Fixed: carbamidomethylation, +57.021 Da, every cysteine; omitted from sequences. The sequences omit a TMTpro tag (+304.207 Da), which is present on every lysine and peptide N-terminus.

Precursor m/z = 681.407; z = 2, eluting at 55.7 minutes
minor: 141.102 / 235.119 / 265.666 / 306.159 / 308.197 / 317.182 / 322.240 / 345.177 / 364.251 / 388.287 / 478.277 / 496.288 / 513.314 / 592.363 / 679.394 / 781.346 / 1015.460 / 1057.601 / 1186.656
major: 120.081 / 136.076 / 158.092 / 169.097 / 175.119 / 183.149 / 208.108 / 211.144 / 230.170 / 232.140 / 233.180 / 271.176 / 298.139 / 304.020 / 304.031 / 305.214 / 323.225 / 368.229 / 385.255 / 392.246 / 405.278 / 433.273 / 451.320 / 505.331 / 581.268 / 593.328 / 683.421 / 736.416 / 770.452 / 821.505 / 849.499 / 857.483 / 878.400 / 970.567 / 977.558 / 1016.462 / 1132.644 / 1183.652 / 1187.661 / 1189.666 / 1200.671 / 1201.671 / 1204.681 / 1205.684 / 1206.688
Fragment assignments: 175.12: y1 +R, 385.26: y3 +PI, 513.31: y4 +Q, 683.42: y6 +GI, 770.45: y7 +S, 857.48: y8 +S, 970.57: y9 +I, 392.25: b1 +S, 505.33: b2 +I, 592.36: b3 +S, 679.39: b4 +S, 736.42: b5 +G, 849.50: b6 +I, 977.56: b7 +Q, 158.09: y1-NH3, 271.18: y2-NH3, 368.23: y3-NH3, 496.29: y4-NH3, 364.25: a1, 821.51: a6, 345.18: int(ISSG), 305.21: intact tag
Likeliest peptide: SISSGIQPIR
ID confidence: 99%
Matched intensity: 34%; Bonds covered: 8 of 9; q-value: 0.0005; Protein's organism: Rattus norvegicus; Specificity: one end was not made by the enzyme

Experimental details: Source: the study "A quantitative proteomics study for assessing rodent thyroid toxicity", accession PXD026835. Organism(s): Rattus norvegicus. Sample details: strain: Wistar (RjHan:WI), male; material: liver; fraction: 2. Protein digestion was performed with trypsin. Acquisition details: instrument Q Exactive HF, fragmentation HCD.